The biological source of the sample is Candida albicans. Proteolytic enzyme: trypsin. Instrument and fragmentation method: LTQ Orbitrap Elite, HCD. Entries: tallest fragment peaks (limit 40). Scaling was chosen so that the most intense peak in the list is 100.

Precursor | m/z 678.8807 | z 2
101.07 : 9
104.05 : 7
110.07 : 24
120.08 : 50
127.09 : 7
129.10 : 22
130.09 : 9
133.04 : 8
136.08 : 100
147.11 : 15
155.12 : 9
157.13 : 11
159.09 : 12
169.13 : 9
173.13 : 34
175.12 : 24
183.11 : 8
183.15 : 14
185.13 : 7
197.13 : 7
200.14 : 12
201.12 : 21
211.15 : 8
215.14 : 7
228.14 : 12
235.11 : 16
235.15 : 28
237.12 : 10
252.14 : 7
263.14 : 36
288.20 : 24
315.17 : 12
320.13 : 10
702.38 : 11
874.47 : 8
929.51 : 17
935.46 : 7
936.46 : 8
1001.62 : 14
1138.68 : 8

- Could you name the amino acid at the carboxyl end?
  Arginine [R].

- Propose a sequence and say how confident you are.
  SLNINLADLDLR, 0.99

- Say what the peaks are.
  {"a2": 173.13, "y1": 175.12, "b2-H2O": 183.11, "b2": 201.12, "y2": 288.20, "b3": 315.17, "y6": 702.38, "y8": 929.51}

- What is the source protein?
  Adh5p (ADH5, A0A1D8PS45), residues 266 to 277.

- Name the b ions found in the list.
  b2 and b3.

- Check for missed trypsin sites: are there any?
  No site was missed.

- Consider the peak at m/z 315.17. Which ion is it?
  The ion b3 accounts for m/z 315.17: the first 3 residues (SLN), charge 1+.